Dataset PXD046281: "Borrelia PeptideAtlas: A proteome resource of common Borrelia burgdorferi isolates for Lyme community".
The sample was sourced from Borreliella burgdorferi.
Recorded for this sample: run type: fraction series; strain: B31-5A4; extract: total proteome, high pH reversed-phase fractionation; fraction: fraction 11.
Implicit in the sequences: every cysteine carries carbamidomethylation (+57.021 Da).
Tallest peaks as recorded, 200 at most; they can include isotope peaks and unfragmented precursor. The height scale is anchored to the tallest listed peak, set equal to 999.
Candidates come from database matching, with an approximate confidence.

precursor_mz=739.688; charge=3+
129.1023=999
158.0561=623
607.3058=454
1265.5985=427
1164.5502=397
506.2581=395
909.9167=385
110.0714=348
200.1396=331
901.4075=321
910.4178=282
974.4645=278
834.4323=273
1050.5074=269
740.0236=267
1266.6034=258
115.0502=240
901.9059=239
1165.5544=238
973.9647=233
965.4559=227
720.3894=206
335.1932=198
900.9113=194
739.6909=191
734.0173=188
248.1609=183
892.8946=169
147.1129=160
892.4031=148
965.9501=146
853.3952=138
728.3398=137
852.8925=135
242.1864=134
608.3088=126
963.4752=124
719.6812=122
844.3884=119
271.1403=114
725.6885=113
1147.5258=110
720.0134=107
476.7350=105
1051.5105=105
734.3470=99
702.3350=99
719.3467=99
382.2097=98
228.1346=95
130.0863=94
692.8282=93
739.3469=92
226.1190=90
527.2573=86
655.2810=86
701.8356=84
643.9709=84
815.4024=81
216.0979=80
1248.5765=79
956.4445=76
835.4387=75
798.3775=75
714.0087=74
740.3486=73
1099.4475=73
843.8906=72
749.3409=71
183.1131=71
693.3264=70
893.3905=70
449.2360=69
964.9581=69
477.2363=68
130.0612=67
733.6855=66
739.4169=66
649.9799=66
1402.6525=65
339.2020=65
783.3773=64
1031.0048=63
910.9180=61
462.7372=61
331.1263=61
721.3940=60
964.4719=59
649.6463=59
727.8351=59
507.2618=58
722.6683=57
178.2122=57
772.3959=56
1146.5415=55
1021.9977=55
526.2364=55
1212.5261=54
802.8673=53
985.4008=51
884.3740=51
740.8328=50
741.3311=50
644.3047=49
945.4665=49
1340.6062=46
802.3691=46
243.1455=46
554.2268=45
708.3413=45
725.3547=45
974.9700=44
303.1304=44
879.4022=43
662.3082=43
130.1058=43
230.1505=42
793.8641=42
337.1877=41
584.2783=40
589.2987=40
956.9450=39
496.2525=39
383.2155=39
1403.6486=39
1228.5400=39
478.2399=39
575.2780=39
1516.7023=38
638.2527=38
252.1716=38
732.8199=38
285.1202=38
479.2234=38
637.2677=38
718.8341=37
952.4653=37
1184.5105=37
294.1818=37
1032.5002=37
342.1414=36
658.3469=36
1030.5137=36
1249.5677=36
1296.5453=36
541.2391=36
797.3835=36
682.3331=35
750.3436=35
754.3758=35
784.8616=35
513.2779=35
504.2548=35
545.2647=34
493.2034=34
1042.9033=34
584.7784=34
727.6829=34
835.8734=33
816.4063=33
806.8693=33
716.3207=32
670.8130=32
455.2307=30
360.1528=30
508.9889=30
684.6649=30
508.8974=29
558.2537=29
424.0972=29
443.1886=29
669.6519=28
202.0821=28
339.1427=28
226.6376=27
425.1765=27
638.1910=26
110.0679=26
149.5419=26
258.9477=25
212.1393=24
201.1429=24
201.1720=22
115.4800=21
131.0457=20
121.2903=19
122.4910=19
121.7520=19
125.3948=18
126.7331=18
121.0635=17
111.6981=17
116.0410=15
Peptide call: [Acetyl]-N[Deamidated]LKNTSNHTNSENLTGNSTK, 90%; or [Acetyl]-NLKN[Deamidated]TSNHTNSENLTGNSTK, 5%
Same sequence; the site is what is uncertain.
Mods: acetylation on the N-terminus and deamidation on N1
Share of listed intensity explained: 64%
Bonds covered: 19 of 19
Neutral mass: 2216.042 Da
Labelled peaks for the leading candidate: 129.1023: y1-H2O, 607.3058: y6, 1265.5985: y12, 1164.5502: y11, 506.2581: y5, 909.9167: y17++, 110.0714: imm H, 200.1396: int(NL-CO), 901.4075: y17-NH3++, 910.4178: y17++ 13C, 974.4645: y18++ 13C, 834.4323: y8, 1050.5074: y10, 740.0236: prec+++ 13C, 1266.6034: y12 13C, 901.9059: y17-NH3++ 13C, 1165.5544: y11 13C, 973.9647: y18++, 965.4559: y18-NH3++, 720.3894: y7, 335.1932: y3, 900.9113: y17-H2O++, 739.6909: prec+++, 248.1609: y2, 147.1129: y1, 965.9501: y18-NH3++ 13C, 853.3952: y16++ 13C, 852.8925: y16++, 242.1864: int(LK), 608.3088: y6 13C, 963.4752: y9, 844.3884: y16-NH3++, 1147.5258: y11-NH3, 1051.5105: y10 13C, 702.3350: y13++ 13C, 228.1346: int(NL), 130.0863: y1-NH3, 692.8282: y13-H2O++, 527.2573: b9++, 701.8356: y13++, 216.0979: int(NT), 1248.5765: y12-NH3, 835.4387: y8 13C, 740.3486: prec+++ 13C2, 843.8906: y16-H2O++, 693.3264: y13-H2O++ 13C, 449.2360: y4, 964.9581: y18-H2O++, 733.6855: prec-H2O+++, 649.9799: y18+++ 13C, 1402.6525: y13, 1031.0048: y19++ 13C, 910.9180: y17++ 13C2, 331.1263: int(NSE), 721.3940: y7 13C, 964.4719: y9 13C, 649.6463: y18+++, 507.2618: y5 13C, 1146.5415: y11-H2O, 1021.9977: y19-NH3++, 802.8673: y15++ 13C, 945.4665: y9-H2O, 802.3691: y15++, 243.1455: int(KN), 974.9700: y18++ 13C2, 303.1304: int(NTS), 130.1058: y1-H2O 13C, 230.1505: y2-H2O, 793.8641: y15-NH3++, 584.2783: b10++, 589.2987: y6-H2O, 1403.6486: y13 13C, 1516.7023: y14, 285.1202: int(NTS-H2O), 1032.5002: y10-H2O, 1030.5137: y19++, 1249.5677: y12-NH3 13C, 797.3835: b7-H2O, 584.7784: b10++ 13C, 360.1528: int(TGNS), 202.0821: int(SN), 339.1427: int(SNH), 201.1429: int(NL-CO) 13C